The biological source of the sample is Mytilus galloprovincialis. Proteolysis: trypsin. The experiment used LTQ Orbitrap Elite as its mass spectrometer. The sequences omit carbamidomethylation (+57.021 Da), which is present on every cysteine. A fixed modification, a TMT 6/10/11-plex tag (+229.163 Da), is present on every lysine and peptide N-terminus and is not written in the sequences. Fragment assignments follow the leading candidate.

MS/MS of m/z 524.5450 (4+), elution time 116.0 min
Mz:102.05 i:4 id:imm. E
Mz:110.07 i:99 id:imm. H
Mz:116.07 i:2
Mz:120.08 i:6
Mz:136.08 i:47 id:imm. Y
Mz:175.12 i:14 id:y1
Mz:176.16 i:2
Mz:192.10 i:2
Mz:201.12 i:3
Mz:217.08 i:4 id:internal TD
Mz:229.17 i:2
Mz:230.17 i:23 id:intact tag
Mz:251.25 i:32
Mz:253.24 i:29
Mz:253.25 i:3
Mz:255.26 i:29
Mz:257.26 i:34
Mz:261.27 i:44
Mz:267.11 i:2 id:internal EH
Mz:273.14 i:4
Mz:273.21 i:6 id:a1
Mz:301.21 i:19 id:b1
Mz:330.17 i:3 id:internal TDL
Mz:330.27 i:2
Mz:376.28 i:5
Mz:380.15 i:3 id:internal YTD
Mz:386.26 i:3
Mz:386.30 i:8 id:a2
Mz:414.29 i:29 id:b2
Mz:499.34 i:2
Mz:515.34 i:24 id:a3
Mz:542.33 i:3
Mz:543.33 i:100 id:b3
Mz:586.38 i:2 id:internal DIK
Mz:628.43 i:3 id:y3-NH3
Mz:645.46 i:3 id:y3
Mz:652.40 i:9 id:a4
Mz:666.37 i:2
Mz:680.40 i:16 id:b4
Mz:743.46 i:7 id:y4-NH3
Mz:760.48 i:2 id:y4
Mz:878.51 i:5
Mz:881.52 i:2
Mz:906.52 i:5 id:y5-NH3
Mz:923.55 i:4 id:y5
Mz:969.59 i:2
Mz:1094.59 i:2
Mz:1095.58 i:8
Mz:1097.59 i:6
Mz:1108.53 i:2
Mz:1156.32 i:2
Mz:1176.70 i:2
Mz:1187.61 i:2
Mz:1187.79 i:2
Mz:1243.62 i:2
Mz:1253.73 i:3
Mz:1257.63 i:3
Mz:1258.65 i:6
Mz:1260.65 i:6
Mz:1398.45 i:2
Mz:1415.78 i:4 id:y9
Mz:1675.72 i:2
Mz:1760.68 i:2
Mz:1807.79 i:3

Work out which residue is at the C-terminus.
Arginine, symbol R.

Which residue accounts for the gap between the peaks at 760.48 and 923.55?
The step is 163.07; tyrosine (Y) has residue mass 163.06 and matches it.

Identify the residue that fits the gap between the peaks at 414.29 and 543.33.
The spacing of 129.04 matches glutamate (E), whose residue mass is 129.04.

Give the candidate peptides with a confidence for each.
ALEHYTDLYDIKR
Confidence: 99%
Next best: none in contention